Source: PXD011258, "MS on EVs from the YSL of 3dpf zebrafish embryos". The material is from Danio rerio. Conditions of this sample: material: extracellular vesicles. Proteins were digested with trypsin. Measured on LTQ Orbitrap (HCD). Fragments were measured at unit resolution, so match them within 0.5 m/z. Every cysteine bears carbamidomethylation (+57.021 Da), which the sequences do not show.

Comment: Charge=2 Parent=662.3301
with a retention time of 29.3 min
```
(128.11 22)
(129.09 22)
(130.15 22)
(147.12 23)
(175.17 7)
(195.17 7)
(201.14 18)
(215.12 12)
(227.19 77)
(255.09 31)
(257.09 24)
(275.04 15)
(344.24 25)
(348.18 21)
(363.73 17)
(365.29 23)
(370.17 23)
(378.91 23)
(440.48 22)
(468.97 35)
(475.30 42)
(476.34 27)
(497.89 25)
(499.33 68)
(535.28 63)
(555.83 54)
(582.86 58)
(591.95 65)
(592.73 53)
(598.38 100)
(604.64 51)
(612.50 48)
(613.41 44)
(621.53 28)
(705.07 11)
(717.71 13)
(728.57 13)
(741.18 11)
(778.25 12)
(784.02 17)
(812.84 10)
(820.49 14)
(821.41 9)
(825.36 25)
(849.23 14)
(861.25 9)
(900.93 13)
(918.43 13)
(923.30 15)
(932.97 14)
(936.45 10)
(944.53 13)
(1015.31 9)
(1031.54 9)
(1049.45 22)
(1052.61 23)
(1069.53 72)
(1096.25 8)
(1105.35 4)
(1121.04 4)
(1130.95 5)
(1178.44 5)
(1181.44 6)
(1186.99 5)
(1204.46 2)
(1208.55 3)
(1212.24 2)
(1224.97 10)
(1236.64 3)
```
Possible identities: {"[+26.0157]-VEDEVNHSIQK": "fairly confident"}
Mods: an acetaldehyde adduct on the N-terminus | Precursor mass error: -0.8 ppm | Matched intensity: 47% | Bond coverage: 9 of 10 | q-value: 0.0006 | Protein match: Tetraspanin (tspan3a, Q4V915) | Position in protein: 111-121 | Protein's organism: Danio rerio | Order not fixed by the main ion series: V1-E2
Peak annotations: y1 at 147.12, a2 at 227.19, b2 at 255.09, y2-18 at 257.09, y2 at 275.04, y6^2+ at 363.73, b3 at 370.17, b8^2+ or y8-18^2+ at 468.97, y4 at 475.30, b4 at 499.33, y9^2+ at 535.28, b5 at 598.38, y5 at 612.50, y7 at 825.36, b7 at 849.23, b8-18 at 918.43, b8 at 936.45, b9-18 at 1031.54, b9 at 1049.45, y9-17 at 1052.61, y9 at 1069.53, y10-17 at 1181.44